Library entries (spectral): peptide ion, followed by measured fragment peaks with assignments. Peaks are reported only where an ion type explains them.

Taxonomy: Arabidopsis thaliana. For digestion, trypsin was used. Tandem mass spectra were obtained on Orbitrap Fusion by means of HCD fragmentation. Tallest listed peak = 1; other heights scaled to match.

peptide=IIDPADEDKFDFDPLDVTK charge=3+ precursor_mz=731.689
120.080;0.042(F immonium) 129.102;0.103(y1-H2O) 147.113;0.096(y1) 199.180;1.000(a2) 227.176;0.179(b2) 248.160;0.221(y2) 284.125;0.124(int DPA) 326.171;0.179(int IDP) 342.202;0.135(b3) 347.228;0.130(y3)
399.149;0.089(int DPAD) 462.257;0.141(y4) 528.194;0.155(int PADED) 656.293;0.077(int PADEDK) 672.392;0.547(y6) 787.415;0.061(y7) 926.432;0.102(y16²⁺) 934.492;0.066(y8) 935.495;0.071(y8 iso1) 1049.505;0.083(y9)
1050.515;0.089(y9 iso1) 1196.583;0.123(y10) 1197.581;0.153(y10 iso1)
Estimated confidence: firm, 99%

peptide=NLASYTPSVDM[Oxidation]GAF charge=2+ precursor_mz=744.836
120.081;0.339(F immonium) 129.066;0.091(int GA) 136.075;0.241(Y immonium) 166.086;0.588(y1) 200.139;0.923(a2) 205.063;0.134(int M[Oxidation]G) 211.107;0.098(b2-NH3) 228.134;1.000(b2) 237.122;0.105(y2) 263.069;0.231(int DM[Oxidation])
282.145;0.107(b3-NH3) 299.172;0.446(b3) 320.092;0.317(int DM[Oxidation]G) 352.154;0.114(int SYT) 368.194;0.241(b4-H2O) 386.204;0.138(b4) 391.130;0.244(int DM[Oxidation]GA) 399.189;0.239(int PSVD) 531.252;0.190(b5-H2O) 546.223;0.155(int PSVDM[Oxidation])
556.210;0.136(y5) 603.247;0.128(int PSVDM[Oxidation]G) 650.315;0.153(b6) 839.361;0.577(y8) 940.407;0.195(y9)
Estimated confidence: firm, 99%

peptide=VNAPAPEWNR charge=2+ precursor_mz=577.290
141.102;0.109(int AP-CO) 158.092;0.039(y1-NH3) 169.097;0.188(int AP) 175.119;0.043(y1) 186.087;0.033(int NA) 186.124;0.041(a2) 197.092;0.089(b2-NH3) 199.107;0.012(int PE-CO) 214.119;0.568(b2) 227.103;0.022(int PE)
240.134;0.093(int APA) 267.146;0.013(b3-H2O) 268.130;0.027(b3-NH3) 285.156;0.147(b3) 289.162;0.019(y2) 337.188;0.036(int APAP) 351.172;0.278(y5²⁺) 365.183;0.015(b4-NH3) 386.691;0.031(y6²⁺) 435.217;0.171(y7²⁺)
470.735;0.057(y8²⁺) 475.241;0.093(y3) 604.284;0.038(y4) 684.310;0.046(y5-NH3) 701.336;0.641(y5) 755.346;0.011(y6-NH3) 772.373;0.222(y6) 852.400;0.035(y7-NH3) 869.425;1.000(y7) 940.462;0.223(y8)
1037.481;0.011(y9-NH3) 1054.505;0.041(y9)
Estimated confidence: firm, 99%

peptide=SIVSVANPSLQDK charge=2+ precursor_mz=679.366
129.102;0.093(y1-H2O) 159.113;0.083(int VS-CO) 173.128;1.000(a2) 187.107;0.147(int VS) 201.123;0.895(b2) 300.192;0.144(b3) 369.215;0.410(b4-H2O) 390.197;0.136(y3) 541.259;0.196(int PSLQD) 687.367;0.962(y6)
801.411;0.466(y7) 872.447;0.759(y8) 971.516;0.206(y9) 1058.551;0.780(y10)
Estimated confidence: firm, 99%